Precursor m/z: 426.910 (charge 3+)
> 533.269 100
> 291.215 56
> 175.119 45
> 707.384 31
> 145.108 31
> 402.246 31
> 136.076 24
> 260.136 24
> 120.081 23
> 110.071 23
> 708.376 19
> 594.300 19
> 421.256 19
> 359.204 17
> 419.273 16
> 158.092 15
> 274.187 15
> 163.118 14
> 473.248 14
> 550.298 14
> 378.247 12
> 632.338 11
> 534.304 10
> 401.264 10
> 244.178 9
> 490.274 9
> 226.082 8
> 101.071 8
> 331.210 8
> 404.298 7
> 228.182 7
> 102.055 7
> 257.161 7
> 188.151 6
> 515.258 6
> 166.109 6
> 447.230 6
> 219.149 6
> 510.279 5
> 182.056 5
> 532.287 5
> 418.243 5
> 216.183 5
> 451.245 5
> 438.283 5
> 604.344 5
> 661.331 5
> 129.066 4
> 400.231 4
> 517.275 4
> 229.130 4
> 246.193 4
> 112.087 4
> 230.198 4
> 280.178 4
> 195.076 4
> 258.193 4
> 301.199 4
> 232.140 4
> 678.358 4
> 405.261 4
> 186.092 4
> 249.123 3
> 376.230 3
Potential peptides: {"[+144.1021]-VSSDVIDQK[+144.1021]": 0.99}
Modified residues: an iTRAQ 4-plex tag on the N-terminus and an iTRAQ 4-plex tag on K9
Molecular formula: C49[13C]6H95N13[15N]2O19
Calculated monoisotopic mass: 1277.7071 Da
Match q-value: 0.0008
Protein match: Eukaryotic translation initiation factor 3 subunit L (Eif3l, Q8QZY1)
Position in protein: 79-87
Measured neutral mass: 1277.708 Da
Residues whose order the peaks leave open: none
Fragment annotation:
101.071: Imm-Q
145.108: cleaved tag
216.183: a_1
244.178: b_1
274.187: y_1-NH3
291.215: y_1
331.210: b_2
400.231: b_3-H2O
401.264: y_2-H2O
402.246: y_2-NH3
418.243: b_3
419.273: y_2
515.258: b_4-H2O
517.275: y_3-NH3
533.269: b_4
534.304: y_3
604.344: a_5
632.338: b_5

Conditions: Sample from Mus musculus. Conditions of this sample: material: sperm; itraq mix: Cmtm4 knockout and wild type. Proteins were digested with trypsin. Note that the instrument was Q Exactive.